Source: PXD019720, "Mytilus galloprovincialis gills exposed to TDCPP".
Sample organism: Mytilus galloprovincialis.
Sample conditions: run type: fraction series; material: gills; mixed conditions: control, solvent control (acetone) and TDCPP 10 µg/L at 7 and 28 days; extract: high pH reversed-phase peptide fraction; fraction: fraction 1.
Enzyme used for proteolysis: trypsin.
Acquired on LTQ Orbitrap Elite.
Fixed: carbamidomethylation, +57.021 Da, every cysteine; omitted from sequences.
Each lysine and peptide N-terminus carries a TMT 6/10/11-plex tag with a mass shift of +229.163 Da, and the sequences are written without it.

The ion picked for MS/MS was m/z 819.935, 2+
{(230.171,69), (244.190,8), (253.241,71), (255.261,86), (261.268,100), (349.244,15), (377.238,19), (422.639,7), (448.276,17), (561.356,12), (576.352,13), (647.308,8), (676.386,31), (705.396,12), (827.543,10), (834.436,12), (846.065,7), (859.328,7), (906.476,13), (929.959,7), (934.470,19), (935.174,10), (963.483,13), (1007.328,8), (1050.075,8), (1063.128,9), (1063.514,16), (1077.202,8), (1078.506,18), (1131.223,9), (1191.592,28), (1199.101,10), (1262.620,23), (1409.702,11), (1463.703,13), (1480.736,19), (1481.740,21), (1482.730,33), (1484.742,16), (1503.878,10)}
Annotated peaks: intact tag (230.17) | a_1 (349.24) | b_1 (377.24) | b_2 (448.28) | b_3 (561.36) | y_3 (576.35) | b_4 (676.39) | y_4 (705.40) | y_5 (834.44) | a_6 (906.48) | b_6 (934.47) | y_6 (963.48) | b_7 (1063.51) | y_7 (1078.51) | y_8 (1191.59) | y_9 (1262.62)
Top hit: FAIDEEEKAE (99%)
Theoretical neutral mass: 1637.8554 Da
Intensity explained: 40%
Bond coverage: 7 of 9
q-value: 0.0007
Protein match: Uncharacterized protein (MGAL_10B028656, A0A8B6HRB9)
Protein positions: 767-776
Measured neutral mass: 1637.855 Da
Residues the ladder does not order: K8-E10